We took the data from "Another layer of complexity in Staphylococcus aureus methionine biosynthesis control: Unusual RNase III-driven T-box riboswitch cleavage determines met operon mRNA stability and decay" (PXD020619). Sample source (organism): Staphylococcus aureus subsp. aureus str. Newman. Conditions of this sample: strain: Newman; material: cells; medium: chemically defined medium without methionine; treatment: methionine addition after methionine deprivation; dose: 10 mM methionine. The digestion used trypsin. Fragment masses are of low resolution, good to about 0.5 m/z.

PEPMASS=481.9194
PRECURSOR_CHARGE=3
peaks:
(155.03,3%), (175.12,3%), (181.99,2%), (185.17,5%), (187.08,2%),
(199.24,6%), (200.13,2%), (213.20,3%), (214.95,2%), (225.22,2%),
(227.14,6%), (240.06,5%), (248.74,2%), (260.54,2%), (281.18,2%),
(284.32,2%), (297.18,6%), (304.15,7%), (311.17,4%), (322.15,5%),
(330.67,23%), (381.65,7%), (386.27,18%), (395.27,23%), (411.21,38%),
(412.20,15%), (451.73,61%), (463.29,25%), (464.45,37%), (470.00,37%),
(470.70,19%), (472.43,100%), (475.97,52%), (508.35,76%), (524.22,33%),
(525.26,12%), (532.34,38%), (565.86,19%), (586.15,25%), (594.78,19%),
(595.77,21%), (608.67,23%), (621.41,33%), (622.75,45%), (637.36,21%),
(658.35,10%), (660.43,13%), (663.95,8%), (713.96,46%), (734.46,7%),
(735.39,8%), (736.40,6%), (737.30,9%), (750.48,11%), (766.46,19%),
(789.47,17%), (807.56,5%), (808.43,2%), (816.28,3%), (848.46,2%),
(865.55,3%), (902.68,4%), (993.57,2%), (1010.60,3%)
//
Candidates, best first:
#1 QANDIIEKDLER, probability 99%
Mods: none | Formula: C60H102N18O23 | Explained intensity: 51% | Backbone bonds with an ion: 10 of 11 | Stretches of unproven order: D9-L10
Peak annotations:
y1: 175.12
b3-NH3: 297.18
y2: 304.15
y5++: 330.67
y6-H2O++: 386.27
y6++: 395.27
b4-H2O: 411.21
b4-H2O isotope: 412.20
y7++: 451.73
p-H2O+++: 475.97
y8++: 508.35
b5-H2O: 524.22
y4: 532.34
y9++: 565.86
y10++: 622.75
b6-H2O: 637.36
y11++: 658.35
y5: 660.43
b7-H2O: 766.46
y6: 789.47
y7: 902.68